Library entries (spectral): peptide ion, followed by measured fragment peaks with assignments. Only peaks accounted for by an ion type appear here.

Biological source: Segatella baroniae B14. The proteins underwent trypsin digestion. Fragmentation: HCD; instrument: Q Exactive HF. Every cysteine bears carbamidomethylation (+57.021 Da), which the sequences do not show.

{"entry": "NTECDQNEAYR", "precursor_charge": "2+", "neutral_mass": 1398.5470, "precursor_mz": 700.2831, "data": {"175.119": [25, "y1+"],"188.103": [30, "a2+"],"216.098": [53, "b2+"],"338.182": [25, "y2+"],"345.139": [16, "b3+"],"409.219": [35, "y3+"],"538.261": [18, "y4+"],"652.306": [39, "y5+"],"780.360": [40, "y6+"],"895.388": [66, "y7+"],"1055.413": [100, "y8+"],"1184.459": [74, "y9+"]}}
P(correct): 99%

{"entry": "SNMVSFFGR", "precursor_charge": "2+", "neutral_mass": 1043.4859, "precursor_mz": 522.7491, "data": {"87.056": [7, "imm N"],"104.053": [12, "imm M"],"120.081": [67, "imm F"],"174.087": [7, "a2+"],"175.119": [12, "y1+"],"185.055": [11, "b2-NH3+"],"202.082": [85, "b2+"],"316.095": [16, "b3-NH3+"],"333.122": [20, "b3+"],"362.181": [8, "y3-NH3+"],"379.207": [7, "y3+"],"526.276": [14, "y4+"],"613.308": [100, "y5+"],"712.376": [49, "y6+"],"843.417": [28, "y7+"]}}
P(correct): 99%

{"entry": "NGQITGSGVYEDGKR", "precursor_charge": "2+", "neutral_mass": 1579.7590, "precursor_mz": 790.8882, "data": {"172.072": [8, "b2+"],"175.119": [8, "y1+"],"186.087": [5, "GQ internal"],"282.119": [4, "b3-H2O+"],"283.104": [21, "b3-NH3+"],"300.130": [69, "b3+"],"360.235": [26, "y3+"],"385.220": [3, "a4+"],"396.189": [3, "b4-NH3+"],"413.215": [11, "b4+"],"475.262": [6, "y4+"],"496.251": [3, "b5-H2O+"],"497.235": [3, "b5-NH3+"],"514.261": [3, "b5+"],"584.783": [6, "y11++"],"604.305": [6, "y5+"],"641.324": [5, "y12++"],"696.350": [5, "y13-H2O++"],"696.843": [6, "y13-NH3++"],"733.867": [3, "y14++"],"767.369": [18, "y6+"],"781.881": [4, "precursor-H2O++"],"782.376": [11, "precursor-NH3++"],"866.437": [5, "y7+"],"923.459": [22, "y8+"],"1010.490": [16, "y9+"],"1049.505": [2, "y10-H2O+"],"1067.512": [58, "y10+"],"1150.549": [6, "y11-H2O+"],"1168.560": [100, "y11+"],"1281.645": [39, "y12+"]}}
P(correct): 99%